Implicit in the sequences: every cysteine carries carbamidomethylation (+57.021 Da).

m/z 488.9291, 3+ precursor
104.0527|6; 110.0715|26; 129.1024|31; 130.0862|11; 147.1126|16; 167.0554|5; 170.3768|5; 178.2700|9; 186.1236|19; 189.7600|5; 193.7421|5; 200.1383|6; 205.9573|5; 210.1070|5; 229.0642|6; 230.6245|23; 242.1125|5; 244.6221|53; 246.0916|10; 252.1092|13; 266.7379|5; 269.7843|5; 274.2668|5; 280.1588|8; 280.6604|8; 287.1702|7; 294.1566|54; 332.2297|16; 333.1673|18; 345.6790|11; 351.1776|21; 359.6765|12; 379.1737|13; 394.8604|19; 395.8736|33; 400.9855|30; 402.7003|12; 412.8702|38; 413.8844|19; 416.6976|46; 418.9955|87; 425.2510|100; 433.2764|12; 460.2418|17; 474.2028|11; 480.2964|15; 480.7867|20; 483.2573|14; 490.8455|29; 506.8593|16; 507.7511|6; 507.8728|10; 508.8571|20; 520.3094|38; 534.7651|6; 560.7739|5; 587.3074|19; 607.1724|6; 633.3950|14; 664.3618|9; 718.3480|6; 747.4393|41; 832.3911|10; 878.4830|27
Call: HNVHVMNISTGKK
Conf.: 99%
Modified residues: none
Monoisotopic mass: 1463.7667 Da
Precursor mass error: -0.8 ppm
Bond coverage: 11 of 12
Source protein: WD repeat-containing protein 13 (WDR13, Q9H1Z4)
Organism: Homo sapiens
Observed mass: 1463.765 Da
Order taken from the database: G11-K12
Peaks accounted for:
  104.0527 Imm-M
  110.0715 Imm-H
  129.1024 y1-H2O
  130.0862 y1-NH3
  147.1126 y1
  186.1236 internal GK
  244.6221 b4++
  246.0916 internal MN
  252.1092 b2
  287.1702 internal TGK
  294.1566 b5++
  332.2297 y3
  333.1673 b3-H2O
  351.1776 b3
  359.6765 b6++
  416.6976 b7++
  433.2764 y4
  483.2573 precursor-NH3+++
  507.7511 b9-H2O++
  520.3094 y5
  587.3074 b5
  633.3950 y6
  664.3618 y12++
  718.3480 b6
  747.4393 y7
  832.3911 b7
  878.4830 y8

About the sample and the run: The sample derives from Homo sapiens. Recorded for this sample: run type: fraction series; material: purified dynactin complex from brain; treatment: BS3 crosslinking; dose: 1.5 mM BS3; time: 2 hours crosslinking at 4 °C; extract: strong cation exchange crosslink enrichment; fraction: SCX fractions 24-27. Digestion enzyme: trypsin. Source instrument: Orbitrap Fusion Lumos.